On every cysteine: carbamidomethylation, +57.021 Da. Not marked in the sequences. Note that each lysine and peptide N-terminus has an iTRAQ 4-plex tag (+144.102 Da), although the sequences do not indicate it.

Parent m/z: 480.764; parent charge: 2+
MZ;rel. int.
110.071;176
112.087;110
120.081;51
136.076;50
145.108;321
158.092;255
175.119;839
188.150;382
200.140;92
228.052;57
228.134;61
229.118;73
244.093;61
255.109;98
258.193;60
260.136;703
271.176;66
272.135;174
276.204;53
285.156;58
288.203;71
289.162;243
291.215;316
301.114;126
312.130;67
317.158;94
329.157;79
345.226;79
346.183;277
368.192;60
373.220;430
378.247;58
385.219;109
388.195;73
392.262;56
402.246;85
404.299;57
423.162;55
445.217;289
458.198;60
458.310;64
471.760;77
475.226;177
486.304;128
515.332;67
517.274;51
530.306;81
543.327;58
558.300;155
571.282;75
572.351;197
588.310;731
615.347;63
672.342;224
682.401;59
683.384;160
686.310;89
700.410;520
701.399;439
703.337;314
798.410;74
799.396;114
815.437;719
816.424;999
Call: DLIEGNR (confidence 0.99)
Modified residues: only the fixed ones
Chemical formula: C37[13C]3H69N12[15N]O14
Explained intensity: 47%
Cleavages seen: 6 of 6
Taxon: Mus musculus
Observed mass: 959.513 Da
Order taken from the database: none
Labelled peaks: imm R-NH3 at 112.087 | intact tag at 145.108 | y1-NH3 at 158.092 | y1 at 175.119 | b1 at 260.136 | y2-NH3 at 272.135 | y2 at 289.162 | int(EGN) at 301.114 | y3-NH3 at 329.157 | a2 at 345.226 | y3 at 346.183 | b2 at 373.220 | y4-NH3 at 458.198 | a3 at 458.310 | precursor-H2O^2 at 471.760 | y4 at 475.226 | b3 at 486.304 | y5-NH3 at 571.282 | y5 at 588.310 | b4 at 615.347 | y6-H2O at 683.384 | y6 at 701.399

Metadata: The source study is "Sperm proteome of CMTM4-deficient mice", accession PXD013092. The biological material was derived from Mus musculus. Sample details: material: sperm; itraq mix: Cmtm4 knockout and wild type. Digestion enzyme: trypsin. Instrument | Q Exactive.